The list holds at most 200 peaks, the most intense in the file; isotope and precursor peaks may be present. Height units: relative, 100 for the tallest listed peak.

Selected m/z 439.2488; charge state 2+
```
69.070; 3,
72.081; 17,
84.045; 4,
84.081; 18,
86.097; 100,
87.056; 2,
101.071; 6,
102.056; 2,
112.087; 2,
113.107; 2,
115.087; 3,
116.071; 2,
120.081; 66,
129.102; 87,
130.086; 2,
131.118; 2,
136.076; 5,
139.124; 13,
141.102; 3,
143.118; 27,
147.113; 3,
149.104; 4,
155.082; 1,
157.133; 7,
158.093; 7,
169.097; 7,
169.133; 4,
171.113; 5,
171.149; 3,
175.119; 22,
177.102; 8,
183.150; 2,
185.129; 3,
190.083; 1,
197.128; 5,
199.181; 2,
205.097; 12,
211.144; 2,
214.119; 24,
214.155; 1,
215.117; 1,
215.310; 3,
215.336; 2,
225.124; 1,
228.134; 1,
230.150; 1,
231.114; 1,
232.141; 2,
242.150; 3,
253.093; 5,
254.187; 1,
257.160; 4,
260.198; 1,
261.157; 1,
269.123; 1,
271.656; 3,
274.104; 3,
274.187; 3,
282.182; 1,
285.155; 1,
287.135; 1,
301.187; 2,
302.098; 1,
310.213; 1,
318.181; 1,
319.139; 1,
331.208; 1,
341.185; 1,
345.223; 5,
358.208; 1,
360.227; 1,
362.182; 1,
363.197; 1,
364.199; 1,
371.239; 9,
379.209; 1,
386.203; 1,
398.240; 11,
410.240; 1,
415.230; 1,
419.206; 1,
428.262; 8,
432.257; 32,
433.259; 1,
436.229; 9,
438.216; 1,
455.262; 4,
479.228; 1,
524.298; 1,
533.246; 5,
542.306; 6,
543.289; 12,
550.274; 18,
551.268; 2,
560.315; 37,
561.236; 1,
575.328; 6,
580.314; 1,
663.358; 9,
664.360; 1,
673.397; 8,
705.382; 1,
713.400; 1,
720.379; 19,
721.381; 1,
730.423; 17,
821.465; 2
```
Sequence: (+57.02)-FLKEAGR
Assignment confidence: likely
Neutral mass: 876.483 Da
Peak identities:
86.10 imm. L/I
120.08 imm. F
560.32 y5
175.12 y1
84.08 imm. K-NH3
543.29 y5-NH3
205.10 b1
177.10 a1
428.26 b3-H2O
673.40 y6
158.09 y1-NH3
542.31 y5-H2O
84.05 imm. E-H2O
271.66 y5-H2O++
112.09 imm. R-NH3
102.06 imm. E
232.14 y2
318.18 b2
386.20 int(KEAG)

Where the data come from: Taxonomy: Mus musculus. Proteolysis: trypsin. The instrument used was Q Exactive HF.